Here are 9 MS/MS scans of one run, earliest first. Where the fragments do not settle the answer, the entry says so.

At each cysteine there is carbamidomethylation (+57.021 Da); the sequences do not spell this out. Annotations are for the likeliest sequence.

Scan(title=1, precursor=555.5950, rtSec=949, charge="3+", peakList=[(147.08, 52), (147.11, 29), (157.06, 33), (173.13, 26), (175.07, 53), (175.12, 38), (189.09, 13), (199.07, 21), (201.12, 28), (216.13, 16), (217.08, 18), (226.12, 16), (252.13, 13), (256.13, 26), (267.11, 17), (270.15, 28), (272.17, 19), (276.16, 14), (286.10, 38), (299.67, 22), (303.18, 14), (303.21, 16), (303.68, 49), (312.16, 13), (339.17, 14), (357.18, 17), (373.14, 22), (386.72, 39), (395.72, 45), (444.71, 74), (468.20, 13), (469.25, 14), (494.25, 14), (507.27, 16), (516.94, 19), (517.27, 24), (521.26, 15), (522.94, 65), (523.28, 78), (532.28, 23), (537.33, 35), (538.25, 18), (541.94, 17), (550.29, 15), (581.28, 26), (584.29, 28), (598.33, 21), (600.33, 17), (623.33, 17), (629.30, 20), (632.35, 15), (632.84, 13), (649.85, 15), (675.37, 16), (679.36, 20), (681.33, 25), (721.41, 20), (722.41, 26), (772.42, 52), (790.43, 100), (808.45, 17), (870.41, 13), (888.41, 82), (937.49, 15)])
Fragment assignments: 147.11 = y1 +K; 303.21 = y2 +R; 537.33 = y4 +PH; 888.41 = y7 +PSS[Phospho]; 444.71 = y7²⁺; 581.28 = y10²⁺ +SSV; 681.33 = y12²⁺ +SL; 175.07 = b2 +SS; 303.68 = y5-H3PO4²⁺; 790.43 = y7-H3PO4; 870.41 = y7-H2O; 395.72 = y7-H3PO4²⁺; 532.28 = y10-H3PO4²⁺; 629.30 = y11-NH3²⁺; 157.06 = b2-H2O; 286.10 = b3-H2O; 373.14 = b4-H2O; 147.08 = a2; 173.13 = int SL-CO; 189.09 = int SE-CO; 199.07 = int SE-H2O; 201.12 = int SL; 217.08 = int SE
Top hit: SSESLSSVPSS[Phospho]PHRK
Conf.: strong, 95%
Not ruled out: none in contention
PTMs: phosphorylation on S11
Formula: C65H110N21O28P
Precursor error: +3.9 ppm
Organism: Mus musculus
Precursor neutral mass: 1663.763 Da

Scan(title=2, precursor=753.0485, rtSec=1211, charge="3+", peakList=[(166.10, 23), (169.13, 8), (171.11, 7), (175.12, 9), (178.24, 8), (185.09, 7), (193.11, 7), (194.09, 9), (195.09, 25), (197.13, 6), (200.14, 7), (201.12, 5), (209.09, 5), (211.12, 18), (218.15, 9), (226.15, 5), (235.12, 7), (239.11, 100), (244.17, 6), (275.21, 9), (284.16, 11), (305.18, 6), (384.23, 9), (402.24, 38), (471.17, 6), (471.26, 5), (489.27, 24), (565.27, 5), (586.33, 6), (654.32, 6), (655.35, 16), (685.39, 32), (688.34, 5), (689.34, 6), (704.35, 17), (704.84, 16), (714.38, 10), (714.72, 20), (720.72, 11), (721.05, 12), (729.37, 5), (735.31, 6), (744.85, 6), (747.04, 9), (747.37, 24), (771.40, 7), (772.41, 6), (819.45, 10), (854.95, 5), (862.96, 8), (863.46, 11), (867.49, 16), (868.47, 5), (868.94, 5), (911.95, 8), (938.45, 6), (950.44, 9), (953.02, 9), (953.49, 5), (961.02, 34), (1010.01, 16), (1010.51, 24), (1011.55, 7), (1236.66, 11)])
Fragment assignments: 218.15 = y2 +AK; 305.18 = y3 +S; 402.24 = y4 +P; 489.27 = y5 +S; 685.39 = y7 +PV; 911.95 = y17²⁺; 1010.01 = y19²⁺ +PV; 239.11 = b2 +HT; 200.14 = y2-H2O; 201.12 = y2-NH3; 384.23 = y4-H2O; 193.11 = y4-NH3²⁺; 471.26 = y5-H2O; 867.49 = y9-H3PO4; 819.45 = y16-H3PO4²⁺; 862.96 = y17-H3PO4²⁺; 961.02 = y19-H3PO4²⁺; 1011.55 = y20-H3PO4²⁺; 688.34 = b7-H2O; 211.12 = a2; 747.04 = parent-H2O³⁺; 747.37 = parent-NH3³⁺; 169.13 = int PV-CO; 185.09 = int SP; 197.13 = int PV; 284.16 = int PVS; 863.46 = y17-H3PO4²⁺ iso1; 1010.51 = y19²⁺ iso1
Top hit: HTPVSPSSKNEKLS[Phospho]PVSPSAK
Conf.: moderate, 80%
Not ruled out: HTPVSPS[Phospho]SKNEKLSPVSPSAK, very weak, 5%; HTPVSPSS[Phospho]KNEKLSPVSPSAK, very weak, 5%
Positional isomers that this scan does not fully resolve.
Organism: Mus musculus
Precursor neutral mass: 2256.124 Da

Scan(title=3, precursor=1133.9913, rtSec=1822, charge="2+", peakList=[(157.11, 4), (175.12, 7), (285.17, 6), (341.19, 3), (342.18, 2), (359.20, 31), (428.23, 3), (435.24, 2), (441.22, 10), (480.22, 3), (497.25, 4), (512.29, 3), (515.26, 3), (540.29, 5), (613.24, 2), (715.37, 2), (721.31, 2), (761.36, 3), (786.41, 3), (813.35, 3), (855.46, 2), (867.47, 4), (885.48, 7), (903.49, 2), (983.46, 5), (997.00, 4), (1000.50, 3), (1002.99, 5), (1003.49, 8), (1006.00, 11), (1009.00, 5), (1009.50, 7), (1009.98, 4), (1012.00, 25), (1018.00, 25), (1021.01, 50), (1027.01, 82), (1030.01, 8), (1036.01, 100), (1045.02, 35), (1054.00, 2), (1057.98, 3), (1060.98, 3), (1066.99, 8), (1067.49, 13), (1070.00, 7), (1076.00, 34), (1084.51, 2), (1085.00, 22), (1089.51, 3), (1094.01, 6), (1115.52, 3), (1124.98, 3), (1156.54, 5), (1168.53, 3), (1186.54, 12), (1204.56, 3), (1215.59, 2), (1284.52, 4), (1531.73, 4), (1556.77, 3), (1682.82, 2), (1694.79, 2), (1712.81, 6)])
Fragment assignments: 175.12 = y1 +R; 359.20 = y3 +PS; 613.24 = y5 +SS[Phospho]; 813.35 = y7 +SL; 983.46 = y9 +VA; 285.17 = b2 +RQ; 1284.52 = b11; 157.11 = y1-H2O; 341.19 = y3-H2O; 342.18 = y3-NH3; 428.23 = y4-H3PO4; 515.26 = y5-H3PO4; 715.37 = y7-H3PO4; 786.41 = y8-H3PO4; 885.48 = y9-H3PO4; 1000.50 = y10-H3PO4; 1215.59 = y12-H3PO4; 1531.73 = y15-H3PO4; 441.22 = b4-H3PO4; 540.29 = b5-H3PO4; 1186.54 = b11-H3PO4; 1556.77 = b15-H3PO4; 1085.00 = parent-H3PO4²⁺; 1124.98 = parent-H2O²⁺
Top hit: RQSS[Phospho]VTSQSQDVASLSS[Phospho]PSR
Conf.: weak, 55%
Not ruled out: RQS[Phospho]SVTSQSQDVASLSS[Phospho]PSR, weak, 40%
Positional isomers that this scan does not fully resolve.
Organism: Mus musculus
Precursor neutral mass: 2265.968 Da

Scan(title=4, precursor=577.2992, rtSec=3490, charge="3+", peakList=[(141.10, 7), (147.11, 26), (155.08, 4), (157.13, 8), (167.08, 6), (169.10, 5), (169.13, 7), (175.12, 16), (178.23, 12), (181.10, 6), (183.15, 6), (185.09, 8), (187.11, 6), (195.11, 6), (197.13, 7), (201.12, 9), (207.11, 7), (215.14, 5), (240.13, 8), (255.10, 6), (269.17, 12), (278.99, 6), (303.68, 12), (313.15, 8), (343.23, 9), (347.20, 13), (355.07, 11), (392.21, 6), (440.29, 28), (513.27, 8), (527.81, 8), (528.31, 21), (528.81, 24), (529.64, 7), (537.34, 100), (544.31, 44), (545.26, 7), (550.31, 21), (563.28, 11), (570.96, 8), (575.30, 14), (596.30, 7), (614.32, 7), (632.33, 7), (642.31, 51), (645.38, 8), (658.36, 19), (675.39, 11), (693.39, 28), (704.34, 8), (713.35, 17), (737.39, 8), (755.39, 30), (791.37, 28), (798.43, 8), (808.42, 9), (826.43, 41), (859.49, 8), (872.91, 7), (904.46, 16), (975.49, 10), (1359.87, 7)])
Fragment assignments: 147.11 = y1 +K; 343.23 = y3 +PV; 440.29 = y4 +P; 537.34 = y5 +P; 269.17 = y5²⁺; 704.34 = y6 +S[Phospho]; 791.37 = y7 +S; 904.46 = y8 +L; 975.49 = y9 +A; 513.27 = b6; 642.31 = b7 +E; 755.39 = b8 +L; 826.43 = b9 +A; 303.68 = y6-H3PO4²⁺; 693.39 = y7-H3PO4; 347.20 = y7-H3PO4²⁺; 737.39 = b8-H2O; 808.42 = b9-H2O; 183.15 = a2; 614.32 = a7; 141.10 = int PA-CO; 169.10 = int PA; 169.13 = int PV-CO; 195.11 = int PP; 197.13 = int PV; 201.12 = int LS; 313.15 = int PAGS
Top hit: LPAGSSELALSS[Phospho]PPPVK
Conf.: very strong, 98%
Not ruled out: none in contention
PTMs: phosphorylation on S12
Formula: C74H125N18O27P
Precursor error: +3.4 ppm
Organism: Mus musculus
Precursor neutral mass: 1728.876 Da

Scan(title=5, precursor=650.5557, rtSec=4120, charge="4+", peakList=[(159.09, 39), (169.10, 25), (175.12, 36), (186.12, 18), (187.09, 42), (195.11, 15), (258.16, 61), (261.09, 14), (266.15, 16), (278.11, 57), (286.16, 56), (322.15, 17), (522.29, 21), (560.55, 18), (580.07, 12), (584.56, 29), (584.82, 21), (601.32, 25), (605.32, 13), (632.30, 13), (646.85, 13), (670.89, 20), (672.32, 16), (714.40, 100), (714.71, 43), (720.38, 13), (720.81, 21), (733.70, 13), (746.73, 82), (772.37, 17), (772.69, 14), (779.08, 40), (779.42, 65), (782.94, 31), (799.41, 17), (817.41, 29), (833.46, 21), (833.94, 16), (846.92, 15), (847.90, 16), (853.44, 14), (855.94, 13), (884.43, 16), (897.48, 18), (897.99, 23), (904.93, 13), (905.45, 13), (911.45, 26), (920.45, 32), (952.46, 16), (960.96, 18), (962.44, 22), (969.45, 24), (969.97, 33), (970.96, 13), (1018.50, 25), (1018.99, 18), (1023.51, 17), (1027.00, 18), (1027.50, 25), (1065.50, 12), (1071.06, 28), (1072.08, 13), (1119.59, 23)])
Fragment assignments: 605.32 = y5; 817.41 = y7 +PD; 847.90 = y14²⁺; 904.93 = y15²⁺ +N; 969.45 = y16²⁺ +E; 1018.99 = y17²⁺ +V; 286.16 = b2 +VW; 799.41 = y7-H2O; 855.94 = y15-H3PO4²⁺; 920.45 = y16-H3PO4²⁺; 969.97 = y17-H3PO4²⁺; 1027.00 = y18-H3PO4²⁺; 258.16 = a2; 159.09 = immonium W; 1027.50 = y18-H3PO4²⁺ iso1
Top hit: VWYNVENWRPAVTS[Phospho]PDKNSEK
Conf.: moderate, 70%
Not ruled out: VWYNVENWRPAVT[Phospho]SPDKNSEK, very weak, 20%
Positional isomers that this scan does not fully resolve.
Organism: Mus musculus
Precursor neutral mass: 2598.194 Da

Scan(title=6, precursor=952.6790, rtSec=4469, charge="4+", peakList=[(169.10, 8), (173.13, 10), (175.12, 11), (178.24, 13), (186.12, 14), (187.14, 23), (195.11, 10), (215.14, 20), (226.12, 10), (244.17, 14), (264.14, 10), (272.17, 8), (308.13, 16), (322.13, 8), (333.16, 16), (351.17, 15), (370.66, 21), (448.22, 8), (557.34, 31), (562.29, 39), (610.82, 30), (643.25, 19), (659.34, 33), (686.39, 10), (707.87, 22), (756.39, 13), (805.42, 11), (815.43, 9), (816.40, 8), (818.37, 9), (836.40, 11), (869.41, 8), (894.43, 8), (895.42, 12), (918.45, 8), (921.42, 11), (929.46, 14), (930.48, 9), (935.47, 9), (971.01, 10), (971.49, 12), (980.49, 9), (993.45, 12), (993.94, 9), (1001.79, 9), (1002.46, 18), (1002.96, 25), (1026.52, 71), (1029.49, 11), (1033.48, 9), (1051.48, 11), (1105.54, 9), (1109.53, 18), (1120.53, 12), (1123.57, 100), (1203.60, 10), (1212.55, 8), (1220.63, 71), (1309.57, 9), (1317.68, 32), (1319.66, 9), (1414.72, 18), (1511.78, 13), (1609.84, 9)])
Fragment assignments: no ion series assigned
Top hit: no peptide assigned
Precursor neutral mass: 3806.687 Da

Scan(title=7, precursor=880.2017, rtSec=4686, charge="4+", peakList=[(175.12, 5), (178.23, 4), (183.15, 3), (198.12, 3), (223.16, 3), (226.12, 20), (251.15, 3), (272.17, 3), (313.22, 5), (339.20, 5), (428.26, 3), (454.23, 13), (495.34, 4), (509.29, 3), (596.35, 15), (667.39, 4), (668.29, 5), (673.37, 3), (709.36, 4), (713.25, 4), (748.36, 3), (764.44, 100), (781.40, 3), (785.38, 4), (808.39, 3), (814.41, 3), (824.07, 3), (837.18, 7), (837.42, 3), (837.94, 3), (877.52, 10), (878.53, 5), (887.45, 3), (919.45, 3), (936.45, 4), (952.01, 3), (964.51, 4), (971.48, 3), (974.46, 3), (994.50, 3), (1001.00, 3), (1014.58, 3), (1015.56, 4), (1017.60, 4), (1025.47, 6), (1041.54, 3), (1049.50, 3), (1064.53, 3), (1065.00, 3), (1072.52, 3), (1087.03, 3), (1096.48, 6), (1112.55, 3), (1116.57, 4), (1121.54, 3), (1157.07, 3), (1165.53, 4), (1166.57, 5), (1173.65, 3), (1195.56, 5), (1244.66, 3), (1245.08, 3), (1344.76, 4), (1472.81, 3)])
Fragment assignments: 175.12 = y1 +R; 428.26 = y4 +PVG; 596.35 = y6 +PA; 667.39 = y7 +A; 764.44 = y8 +P; 877.52 = y9 +L; 1014.58 = y10 +H; 1472.81 = y15; 339.20 = int PQL; 454.23 = int PQLD; 495.34 = int PLRK
Top hit: SSPQLDPLRKS[Phospho]PTMEQAVQTASAHLPAPAPVGR
Conf.: very weak, 30%
Not ruled out: SS[Phospho]PQLDPLRKSPTMEQAVQTASAHLPAPAPVGR, very weak, 25%; S[Phospho]SPQLDPLRKSPTMEQAVQTASAHLPAPAPVGR, very weak, 20%; SSPQLDPLRKSPTMEQAVQTAS[Phospho]AHLPAPAPVGR, very weak, 5%
Positional isomers that this scan does not fully resolve.
Precursor neutral mass: 3516.778 Da

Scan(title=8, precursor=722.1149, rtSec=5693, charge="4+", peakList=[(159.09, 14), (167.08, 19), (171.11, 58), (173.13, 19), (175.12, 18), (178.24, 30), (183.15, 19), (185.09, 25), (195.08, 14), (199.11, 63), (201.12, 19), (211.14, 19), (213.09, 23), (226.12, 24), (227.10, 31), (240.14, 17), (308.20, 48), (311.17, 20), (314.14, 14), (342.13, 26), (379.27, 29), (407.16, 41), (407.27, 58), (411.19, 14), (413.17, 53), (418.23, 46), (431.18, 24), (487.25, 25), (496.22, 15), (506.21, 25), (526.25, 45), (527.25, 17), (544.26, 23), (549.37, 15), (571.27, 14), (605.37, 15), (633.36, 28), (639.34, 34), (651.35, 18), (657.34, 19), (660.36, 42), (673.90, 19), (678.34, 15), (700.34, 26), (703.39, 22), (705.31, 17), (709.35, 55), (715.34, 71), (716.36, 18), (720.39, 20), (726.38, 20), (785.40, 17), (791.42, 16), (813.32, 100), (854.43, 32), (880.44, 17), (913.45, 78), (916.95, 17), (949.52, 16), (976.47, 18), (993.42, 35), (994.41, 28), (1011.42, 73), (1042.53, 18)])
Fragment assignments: 418.23 = y4; 813.32 = y7 +PMS[Phospho]; 407.16 = y7²⁺; 1011.42 = y9 +PT; 506.21 = y9²⁺; 709.35 = y13²⁺; 431.18 = b4; 544.26 = b5 +L; 657.34 = b6 +L; 785.40 = b7 +Q; 1042.53 = b10 +SIG; 487.25 = y5-H3PO4; 715.34 = y7-H3PO4; 913.45 = y9-H3PO4; 993.42 = y9-H2O; 994.41 = y9-NH3; 660.36 = y13-H3PO4²⁺; 700.34 = y13-H2O²⁺; 213.09 = b2-H2O; 342.13 = b3-H2O; 413.17 = b4-H2O; 526.25 = b5-H2O; 639.34 = b6-H2O; 854.43 = b8-H2O; 167.08 = int SP-H2O; 171.11 = int IG; 173.13 = int SI-CO; 183.15 = int PL-CO; 185.09 = int SP; 199.11 = int PT; 201.12 = int SI; 211.14 = int PL; 227.10 = int PE; 308.20 = int PPL; 314.14 = int SPE; 407.27 = int PPLV; 411.19 = int SPEP; 605.37 = int PPLVPT; 633.36 = int PEPPLV
Top hit: ETEALLQSIGISPEPPLVPTPMS[Phospho]PSSK
Conf.: strong, 90%
Not ruled out: none in contention
PTMs: phosphorylation on S23
Formula: C124H206N29O45PS
Precursor error: +4.3 ppm
Organism: Mus musculus
Precursor neutral mass: 2884.430 Da

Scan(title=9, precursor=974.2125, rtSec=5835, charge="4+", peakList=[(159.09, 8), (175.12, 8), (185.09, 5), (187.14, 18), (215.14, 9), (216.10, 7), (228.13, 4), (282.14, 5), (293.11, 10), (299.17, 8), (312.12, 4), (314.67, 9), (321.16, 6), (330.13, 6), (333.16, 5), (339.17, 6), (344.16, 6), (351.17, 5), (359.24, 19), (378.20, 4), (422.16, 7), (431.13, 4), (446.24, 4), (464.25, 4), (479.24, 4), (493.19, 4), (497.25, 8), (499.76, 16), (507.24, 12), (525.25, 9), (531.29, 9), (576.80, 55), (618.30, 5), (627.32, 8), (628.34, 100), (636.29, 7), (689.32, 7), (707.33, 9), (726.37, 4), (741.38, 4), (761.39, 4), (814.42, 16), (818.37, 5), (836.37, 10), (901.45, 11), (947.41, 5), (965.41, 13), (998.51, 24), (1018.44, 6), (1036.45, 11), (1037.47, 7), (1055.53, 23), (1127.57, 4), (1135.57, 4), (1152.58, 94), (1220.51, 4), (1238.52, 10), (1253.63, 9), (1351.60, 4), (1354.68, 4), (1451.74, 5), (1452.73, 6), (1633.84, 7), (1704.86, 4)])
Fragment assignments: 175.12 = y1 +R; 359.24 = y3 +AL; 531.29 = y5 +GD; 628.34 = y6 +P; 314.67 = y6²⁺; 814.42 = y7 +W; 901.45 = y8 +S; 998.51 = y9 +P; 499.76 = y9²⁺; 1055.53 = y10 +G; 1152.58 = y11 +P; 576.80 = y11²⁺; 1253.63 = y12 +T; 627.32 = y12²⁺; 1354.68 = y13 +T; 1451.74 = y14 +P; 726.37 = y14²⁺; 215.14 = b2 +TL; 378.20 = b3 +Y; 636.29 = b5 +EE; 707.33 = b6 +A; 836.37 = b7 +E; 965.41 = b8 +E; 1036.45 = b9 +A; 1238.52 = b11 +SD; 1351.60 = b12 +I; 1135.57 = y11-NH3; 1633.84 = y16-H3PO4; 689.32 = b6-H2O; 947.41 = b8-H2O; 1018.44 = b9-H2O; 1220.51 = b11-H2O; 187.14 = a2; 185.09 = int PS; 216.10 = int SQ; 228.13 = int QV; 293.11 = int YE; 299.17 = int QVA; 312.12 = int EEA-H2O; 330.13 = int EEA; 339.17 = int PGPS; 344.16 = int SQQ; 422.16 = int YEE; 493.19 = int YEEA; 525.25 = int PGPSW; 159.09 = immonium W
Top hit: TLYEEAEEASDISQQVANLAIS[Phospho]PTTPGPSWPGDALR
Conf.: strong, 90%
Not ruled out: TLYEEAEEASDIS[Phospho]QQVANLAISPTTPGPSWPGDALR, very weak, 5%
Positional isomers that this scan does not fully resolve.
PTMs: phosphorylation on S22
Formula: C166H258N43O63P
Precursor error: +4.2 ppm
Organism: Mus musculus
Precursor neutral mass: 3892.821 Da

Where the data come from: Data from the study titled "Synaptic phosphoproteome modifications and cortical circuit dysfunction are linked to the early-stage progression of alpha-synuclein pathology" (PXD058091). In terms of species, the sample is from Mus musculus. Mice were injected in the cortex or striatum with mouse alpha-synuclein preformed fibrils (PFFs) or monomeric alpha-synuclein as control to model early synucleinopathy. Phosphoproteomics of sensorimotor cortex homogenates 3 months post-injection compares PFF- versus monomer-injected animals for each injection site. The sample: strain: C57; material: sensorimotor cortex homogenate; treatment: monomeric alpha-synuclein (control); time: 3 months post-injection; extract: phosphopeptide enrichment (PolyMAC). The peptides come from proteins digested with trypsin. Recorded with HCD fragmentation (instrument: Orbitrap Fusion Lumos).